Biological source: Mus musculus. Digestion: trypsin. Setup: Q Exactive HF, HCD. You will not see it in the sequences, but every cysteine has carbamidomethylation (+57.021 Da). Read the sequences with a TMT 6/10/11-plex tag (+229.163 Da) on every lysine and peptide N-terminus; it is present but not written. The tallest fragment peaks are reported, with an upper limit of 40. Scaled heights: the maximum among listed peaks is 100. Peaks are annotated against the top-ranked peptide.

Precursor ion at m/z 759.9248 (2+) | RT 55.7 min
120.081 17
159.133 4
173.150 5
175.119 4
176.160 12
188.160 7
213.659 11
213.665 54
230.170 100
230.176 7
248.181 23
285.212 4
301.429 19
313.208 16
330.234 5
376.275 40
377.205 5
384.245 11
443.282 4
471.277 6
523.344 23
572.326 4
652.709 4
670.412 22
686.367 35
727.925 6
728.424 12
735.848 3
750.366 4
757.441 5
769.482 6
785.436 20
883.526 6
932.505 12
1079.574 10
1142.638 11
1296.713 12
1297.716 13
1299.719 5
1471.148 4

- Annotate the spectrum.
  376.275 y1, 523.344 y2, 670.412 y3, 769.482 y4, 883.526 y5, 1142.638 y8, 377.205 b1, 750.366 b5, 384.245 b2-CH4SO, 471.277 b3-CH4SO, 572.326 b4-CH4SO, 686.367 b5-CH4SO, 785.436 b6-CH4SO, 932.505 b7-CH4SO, 1079.574 b8-CH4SO, 727.925 precursor-CH4SO 2+, 120.081 immonium F, 230.170 intact tag

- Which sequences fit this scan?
    M[+15.9949]ASTNVFFK - high

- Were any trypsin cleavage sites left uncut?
  Zero.

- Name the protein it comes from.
  CD109 antigen (Cd109, Q8R422), residues 342 to 350.

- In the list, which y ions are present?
  y1, y2, y3, y4, y5 and y8.

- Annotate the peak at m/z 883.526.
  m/z 883.526 is identified as y5, representing the last 5 residues (NVFFK), charge 1+.